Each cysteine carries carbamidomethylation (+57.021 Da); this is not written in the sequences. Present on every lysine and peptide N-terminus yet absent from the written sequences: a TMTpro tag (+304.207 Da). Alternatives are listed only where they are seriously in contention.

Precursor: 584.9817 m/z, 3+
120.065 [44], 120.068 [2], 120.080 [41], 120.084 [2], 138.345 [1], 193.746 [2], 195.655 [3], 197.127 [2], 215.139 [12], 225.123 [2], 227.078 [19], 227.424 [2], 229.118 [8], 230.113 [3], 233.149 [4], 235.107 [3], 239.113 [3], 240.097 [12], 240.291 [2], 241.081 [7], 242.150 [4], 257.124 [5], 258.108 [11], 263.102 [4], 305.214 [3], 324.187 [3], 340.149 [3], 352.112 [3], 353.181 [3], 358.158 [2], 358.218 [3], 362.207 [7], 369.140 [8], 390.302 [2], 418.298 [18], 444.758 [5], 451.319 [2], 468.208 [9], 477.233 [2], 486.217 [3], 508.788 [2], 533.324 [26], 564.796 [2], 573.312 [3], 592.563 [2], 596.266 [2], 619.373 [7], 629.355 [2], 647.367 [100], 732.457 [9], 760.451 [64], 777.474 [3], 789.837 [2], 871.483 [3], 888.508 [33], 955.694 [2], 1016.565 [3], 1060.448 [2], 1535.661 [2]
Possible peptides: {"LDNLQQEIDFLT": "99%"}
Modifications: only the fixed ones
Intensity explained: 81%
Bond coverage: 8 of 11
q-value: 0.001
From protein: Keratin, type II cytoskeletal 1 (KRT1, P04264)
Species: Homo sapiens
Precursor neutral mass: 1751.923 Da
Order taken from the database: E7-F10
Fragment assignments:
mz,ion
120.065,y1
120.080,F immonium
215.139,y2-18
229.118,internal-ID
230.113,internal-QE-28
233.149,y2
235.107,internal-DF-28
240.097,internal-QE-18
242.150,internal-LQ
257.124,internal-QQ
258.108,internal-QE
263.102,internal-DF
305.214,tag ion
340.149,internal-EID-18
358.158,internal-EID
362.207,y3-18
390.302,a1
418.298,b1
477.233,y4-18
486.217,internal-QEID
533.324,b2
619.373,a3
629.355,b3-18
647.367,b3
732.457,a4
760.451,b4
871.483,b5-17
888.508,b5
1016.565,b6

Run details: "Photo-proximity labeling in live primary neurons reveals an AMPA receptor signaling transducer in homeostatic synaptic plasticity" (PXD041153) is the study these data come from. The sample comes from Rattus norvegicus. Photo-proximity labeling with antibody-conjugated flavin photocatalysts was used in live primary rat neurons to biotinylate and recover proteins near the GluA1 subunit of AMPA receptors. Enriched proteins were quantified by TMT multiplexed proteomics to find interactors, leading to a calcium sensor involved in homeostatic plasticity. Experimental condition: material: primary neurons. Proteolysis: trypsin. Analysis was carried out on Orbitrap Exploris 480. Note that fragments of known charge are reported as if singly charged.